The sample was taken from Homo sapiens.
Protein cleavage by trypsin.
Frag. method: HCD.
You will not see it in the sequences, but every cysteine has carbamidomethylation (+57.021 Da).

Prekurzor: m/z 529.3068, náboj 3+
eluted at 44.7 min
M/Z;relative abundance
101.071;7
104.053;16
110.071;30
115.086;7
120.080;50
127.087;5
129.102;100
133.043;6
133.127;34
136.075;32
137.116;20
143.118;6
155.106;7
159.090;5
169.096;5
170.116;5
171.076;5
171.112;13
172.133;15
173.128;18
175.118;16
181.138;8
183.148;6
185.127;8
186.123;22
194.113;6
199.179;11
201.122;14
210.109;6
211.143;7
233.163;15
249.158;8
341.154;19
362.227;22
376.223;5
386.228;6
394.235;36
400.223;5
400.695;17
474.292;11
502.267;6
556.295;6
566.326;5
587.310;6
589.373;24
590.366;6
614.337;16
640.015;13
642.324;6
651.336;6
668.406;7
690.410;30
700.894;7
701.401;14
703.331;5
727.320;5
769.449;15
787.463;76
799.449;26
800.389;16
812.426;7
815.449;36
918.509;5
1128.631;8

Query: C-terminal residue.
Arginine, R.

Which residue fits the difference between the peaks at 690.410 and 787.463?
With a residue mass of 97.053, proline (P) matches the gap of 97.053.

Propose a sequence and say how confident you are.
- GKGSKPLMPTSTILR (99%)

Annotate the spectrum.
| m/z | ion |
|---|---|
| 175.118 | y(1) |
| 589.373 | y(5) |
| 690.410 | y(6) |
| 787.463 | y(7) |
| 394.235 | y(7)^2+ |
| 918.509 | y(8) |
| 1128.631 | y(10) |
| 700.894 | y(13)^2+ |
| 186.123 | b(2) |
| 668.406 | b(7) |
| 799.449 | b(8) |
| 400.223 | b(8)^2+ |
| 769.449 | y(7)-18 |
| 169.096 | b(2)-17 |
| 104.053 | immonium M |

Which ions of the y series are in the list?
y1, y5, y6, y7, y8, y10 and y13.

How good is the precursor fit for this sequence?
By calculation the m/z is 529.3080, which means an error of -2.3 ppm.

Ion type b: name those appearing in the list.
b2, b7 and b8.